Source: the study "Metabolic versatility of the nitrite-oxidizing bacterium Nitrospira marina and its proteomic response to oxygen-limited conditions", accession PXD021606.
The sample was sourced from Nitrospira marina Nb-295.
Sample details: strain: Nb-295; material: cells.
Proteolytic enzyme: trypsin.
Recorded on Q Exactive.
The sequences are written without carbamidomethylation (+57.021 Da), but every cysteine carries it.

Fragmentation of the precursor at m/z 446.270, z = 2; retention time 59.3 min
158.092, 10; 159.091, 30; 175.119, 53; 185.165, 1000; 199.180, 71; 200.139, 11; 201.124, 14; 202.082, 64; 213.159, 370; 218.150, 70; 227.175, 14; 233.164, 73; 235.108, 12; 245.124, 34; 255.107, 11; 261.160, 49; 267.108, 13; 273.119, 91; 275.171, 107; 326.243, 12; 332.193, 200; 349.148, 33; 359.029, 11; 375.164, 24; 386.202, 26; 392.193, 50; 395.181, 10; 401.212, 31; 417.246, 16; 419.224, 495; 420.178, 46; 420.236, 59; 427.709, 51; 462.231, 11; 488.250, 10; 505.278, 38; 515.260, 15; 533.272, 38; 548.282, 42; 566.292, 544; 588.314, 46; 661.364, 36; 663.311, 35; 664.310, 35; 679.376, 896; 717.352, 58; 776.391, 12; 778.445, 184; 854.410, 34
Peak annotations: a2 185.165 | y2-18 200.139 | y2-17 201.124 | int. SGG 202.082 | b2 213.159 | y2 218.150 | int. IF-28 233.164 | int. FS 235.108 | int. IF 261.160 | int. SGGA 273.119 | y3 275.171 | b3 326.243 | y4 332.193 | int. FSGG 349.148 | y5-18 401.212 | y5 419.224 | y6-18 548.282 | y6 566.292 | y7-18 661.364 | y7 679.376 | y8 778.445
Top hit: IVIFSGGAK (99%)
Modified residues: none
Chemical formula: C42H70N10O11
Monoisotopic mass: 890.5226 Da
Intensity explained: 83%
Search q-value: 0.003
Neutral mass: 890.525 Da
Order taken from the database: A8-K9